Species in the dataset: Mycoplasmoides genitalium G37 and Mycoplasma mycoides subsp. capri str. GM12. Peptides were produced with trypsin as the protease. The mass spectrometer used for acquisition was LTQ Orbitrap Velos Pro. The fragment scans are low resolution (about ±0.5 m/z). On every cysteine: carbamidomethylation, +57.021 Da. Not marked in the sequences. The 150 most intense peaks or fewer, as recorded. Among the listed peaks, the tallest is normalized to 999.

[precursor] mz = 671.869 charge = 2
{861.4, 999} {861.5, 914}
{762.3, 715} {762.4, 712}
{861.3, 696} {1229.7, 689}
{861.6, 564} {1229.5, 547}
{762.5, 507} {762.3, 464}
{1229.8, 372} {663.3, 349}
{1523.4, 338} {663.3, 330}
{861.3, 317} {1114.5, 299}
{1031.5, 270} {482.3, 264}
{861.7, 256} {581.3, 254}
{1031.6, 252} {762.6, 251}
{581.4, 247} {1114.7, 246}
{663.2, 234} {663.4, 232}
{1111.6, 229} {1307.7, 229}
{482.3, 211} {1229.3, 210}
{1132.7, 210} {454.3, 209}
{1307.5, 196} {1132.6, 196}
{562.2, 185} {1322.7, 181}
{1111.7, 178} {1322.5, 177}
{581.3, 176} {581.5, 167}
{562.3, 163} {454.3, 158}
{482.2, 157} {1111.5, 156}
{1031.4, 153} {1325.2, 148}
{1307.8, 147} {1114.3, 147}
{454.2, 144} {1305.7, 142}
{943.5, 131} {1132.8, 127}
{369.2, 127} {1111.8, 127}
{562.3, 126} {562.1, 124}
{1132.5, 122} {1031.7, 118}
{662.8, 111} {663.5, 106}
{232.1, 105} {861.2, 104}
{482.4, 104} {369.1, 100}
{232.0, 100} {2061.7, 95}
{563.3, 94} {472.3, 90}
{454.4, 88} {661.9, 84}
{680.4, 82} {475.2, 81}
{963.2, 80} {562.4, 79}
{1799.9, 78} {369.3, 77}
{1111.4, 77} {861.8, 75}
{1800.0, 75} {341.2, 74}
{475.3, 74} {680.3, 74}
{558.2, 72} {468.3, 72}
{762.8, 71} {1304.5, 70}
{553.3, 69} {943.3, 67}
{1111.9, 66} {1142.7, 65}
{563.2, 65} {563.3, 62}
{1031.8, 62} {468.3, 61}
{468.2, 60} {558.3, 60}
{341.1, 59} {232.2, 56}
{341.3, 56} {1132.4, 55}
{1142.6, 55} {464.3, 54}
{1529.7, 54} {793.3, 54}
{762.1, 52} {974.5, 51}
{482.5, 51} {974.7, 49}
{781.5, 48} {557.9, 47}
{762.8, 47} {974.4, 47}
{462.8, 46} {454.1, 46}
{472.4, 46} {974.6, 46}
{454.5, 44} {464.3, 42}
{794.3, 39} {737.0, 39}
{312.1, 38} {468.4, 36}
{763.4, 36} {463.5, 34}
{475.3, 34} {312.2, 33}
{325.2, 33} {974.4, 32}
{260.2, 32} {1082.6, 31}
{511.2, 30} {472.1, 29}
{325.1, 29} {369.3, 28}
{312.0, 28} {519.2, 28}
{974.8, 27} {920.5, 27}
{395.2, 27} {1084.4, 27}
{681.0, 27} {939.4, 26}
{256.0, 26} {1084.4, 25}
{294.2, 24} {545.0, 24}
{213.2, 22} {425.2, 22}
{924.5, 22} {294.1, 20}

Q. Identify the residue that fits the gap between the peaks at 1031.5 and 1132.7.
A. A residue mass of 101.0, that of threonine (T), matches the observed gap of 101.2.

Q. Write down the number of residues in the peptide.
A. Peptide length = 13 residues.

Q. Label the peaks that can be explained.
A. y2 232.1, b3-H2O 294.2, b3 312.1, a4 341.2, b4 369.2, a5 454.3, b5-H2O 464.3, y4 475.2, b5 482.3, a6 553.3, y5 562.2, b6 581.3, precursor-H2O++ 662.8, y6 663.3, b7 680.4, y7 762.3, b8 781.5, y8 861.4, y9 974.5, y10 1031.5, b11 1111.6, y11-H2O 1114.5, y11 1132.7, y12 1229.7

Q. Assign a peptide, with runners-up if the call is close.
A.
1. LPTGIVVTSQDGR, probability 99%

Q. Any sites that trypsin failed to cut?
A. No, none.

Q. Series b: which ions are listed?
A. b3, b4, b5, b6, b7, b8 and b11.